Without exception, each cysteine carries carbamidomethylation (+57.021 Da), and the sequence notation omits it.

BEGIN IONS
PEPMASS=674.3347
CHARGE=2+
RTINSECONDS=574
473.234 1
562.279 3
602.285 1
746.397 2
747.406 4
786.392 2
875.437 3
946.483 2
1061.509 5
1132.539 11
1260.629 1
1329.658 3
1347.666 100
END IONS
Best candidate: SKADAEALAQSEK
Estimated confidence: almost certain
Close rivals: none in contention
Mods: none
Theoretical neutral mass: 1346.6678 Da
Matched intensity: 95%
Cleavages seen: 7 of 12
From protein: Uncharacterized protein (PDIGIT_LOCUS7175, A0A9W4UFV2)
Species: Periconia digitata
Precursor neutral mass: 1346.655 Da
Stretches of unproven order: A7-L8, A9-K13
Fragment ions: 473.234 = b5 | 562.279 = y5 | 602.285 = b6 | 746.397 = y7 | 786.392 = b8 | 875.437 = y8 | 946.483 = y9 | 1061.509 = y10 | 1132.539 = y11 | 1260.629 = y12 | 1347.666 = precursor

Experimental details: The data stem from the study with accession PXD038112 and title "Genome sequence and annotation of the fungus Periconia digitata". In terms of species, the sample is from Periconia digitata. Recorded for this sample: strain: Y3 (CNCM I-4278); material: mycelium. Proteins were proteolysed with trypsin. Instrument for these spectra: timsTOF Pro.